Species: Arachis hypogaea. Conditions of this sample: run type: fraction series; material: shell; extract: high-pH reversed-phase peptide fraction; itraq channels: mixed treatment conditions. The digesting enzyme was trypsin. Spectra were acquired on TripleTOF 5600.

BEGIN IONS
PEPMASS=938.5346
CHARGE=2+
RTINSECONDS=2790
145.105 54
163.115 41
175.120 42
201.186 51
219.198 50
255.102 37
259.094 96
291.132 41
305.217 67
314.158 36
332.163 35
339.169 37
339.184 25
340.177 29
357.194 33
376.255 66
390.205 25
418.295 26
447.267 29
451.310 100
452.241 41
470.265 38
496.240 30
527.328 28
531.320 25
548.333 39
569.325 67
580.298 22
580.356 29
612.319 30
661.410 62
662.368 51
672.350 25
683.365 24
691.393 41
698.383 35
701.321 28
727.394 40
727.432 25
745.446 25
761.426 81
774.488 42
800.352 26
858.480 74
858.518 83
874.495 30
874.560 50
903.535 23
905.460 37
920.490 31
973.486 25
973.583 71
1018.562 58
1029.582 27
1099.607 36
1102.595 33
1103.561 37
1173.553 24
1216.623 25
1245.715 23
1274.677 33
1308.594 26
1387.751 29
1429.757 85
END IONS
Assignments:
175.120  y(1)
376.255  b(1)
548.333  b(3)
661.410  b(4)
774.488  b(5)
858.518  y(8)
903.535  b(6)
1018.562  b(7)
1102.595  y(10)
Proposed sequence: (+304.21)-AATLIEDGTLAELVR
Estimated confidence: confident, 99%
Calculated mass: 1875.0620 Da
Precursor mass error: -3.9 ppm
Bonds covered: 7 of 14
Specificity: one end was not made by the enzyme